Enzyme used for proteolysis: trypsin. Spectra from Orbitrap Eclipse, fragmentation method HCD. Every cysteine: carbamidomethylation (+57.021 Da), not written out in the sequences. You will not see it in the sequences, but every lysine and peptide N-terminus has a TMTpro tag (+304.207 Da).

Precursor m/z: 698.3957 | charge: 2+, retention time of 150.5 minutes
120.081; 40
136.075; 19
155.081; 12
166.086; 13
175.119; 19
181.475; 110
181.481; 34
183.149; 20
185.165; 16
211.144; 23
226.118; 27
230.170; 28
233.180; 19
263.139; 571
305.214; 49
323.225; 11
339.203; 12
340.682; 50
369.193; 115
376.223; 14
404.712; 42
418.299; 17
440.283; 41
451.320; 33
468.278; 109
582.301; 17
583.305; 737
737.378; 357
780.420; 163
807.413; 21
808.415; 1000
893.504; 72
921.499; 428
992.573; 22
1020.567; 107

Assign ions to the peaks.
* 166.086 = y1
* 263.139 = y2
* 376.223 = y3
* 468.278 = b1
* 583.305 = b2
* 737.378 = b4
* 808.415 = b5
* 921.499 = b6
* 1020.567 = b7
* 440.283 = a1
* 780.420 = a5
* 893.504 = a6
* 992.573 = a7
* 155.081 = PG internal
* 183.149 = IP-CO internal
* 211.144 = IP internal
* 226.118 = PGA internal
* 339.203 = PGAL internal
* 120.081 = imm. F
* 136.075 = imm. Y
* 305.214 = whole tag

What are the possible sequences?
YDPGALVIPF
Chance of being right: 99%

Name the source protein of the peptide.
Obg-like ATPase 1 (OLA1, Q9NTK5, Homo sapiens), residues 254 to 263; it is shared, with other genes numbering 1.

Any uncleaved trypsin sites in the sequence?
No, none.

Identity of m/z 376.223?
m/z 376.223 is labelled y3, which refers to the last 3 residues (IPF), charge 1+.

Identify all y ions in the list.
y1, y2 and y3.